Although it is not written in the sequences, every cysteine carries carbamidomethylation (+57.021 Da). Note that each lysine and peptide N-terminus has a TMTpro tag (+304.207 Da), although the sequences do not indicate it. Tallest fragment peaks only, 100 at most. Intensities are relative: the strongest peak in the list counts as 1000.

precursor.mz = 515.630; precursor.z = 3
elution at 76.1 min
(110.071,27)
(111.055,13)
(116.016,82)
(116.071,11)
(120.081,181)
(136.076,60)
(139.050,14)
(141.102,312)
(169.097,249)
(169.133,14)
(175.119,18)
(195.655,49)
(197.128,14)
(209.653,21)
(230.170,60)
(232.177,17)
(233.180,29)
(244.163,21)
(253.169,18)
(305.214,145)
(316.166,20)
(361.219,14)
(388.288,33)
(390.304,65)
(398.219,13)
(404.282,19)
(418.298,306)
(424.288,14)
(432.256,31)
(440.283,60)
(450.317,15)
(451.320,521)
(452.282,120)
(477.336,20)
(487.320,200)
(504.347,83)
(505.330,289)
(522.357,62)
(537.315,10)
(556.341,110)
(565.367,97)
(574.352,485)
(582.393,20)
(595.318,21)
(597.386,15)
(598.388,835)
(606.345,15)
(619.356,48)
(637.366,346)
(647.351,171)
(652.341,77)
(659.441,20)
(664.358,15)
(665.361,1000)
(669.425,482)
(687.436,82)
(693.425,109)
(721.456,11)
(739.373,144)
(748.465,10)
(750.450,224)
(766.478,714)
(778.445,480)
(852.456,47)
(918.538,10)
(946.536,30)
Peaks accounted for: 175.119 y1 +R, 361.219 y3 +VS, 432.256 y4 +A, 595.318 y5 +Y, 652.341 y6 +G, 739.373 y7 +S, 852.456 y8 +I, 452.282 b1 +F, 565.367 b2 +L, 693.425 b3 +Q, 424.288 a1, 120.081 Imm-F, 136.076 Imm-Y, 305.214 intact tag
Sequence: FLQISGYAVSR (prob. 90%)
Calculated mass: 1543.8683 Da | Matched intensity: 12% | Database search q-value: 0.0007 | Protein: Ryanodine receptor 2 (Ryr2, B0LPN4) | Location: 2887-2897 | Neutral mass: 1543.868 Da

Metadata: Sample origin: Rattus norvegicus. Experimental condition: material: hippocampus; time: young adult (8 weeks old at start); tmt mix: ethanol gavage and water gavage rats; fraction: 21. Proteins were digested with trypsin. Spectra from Q Exactive HF.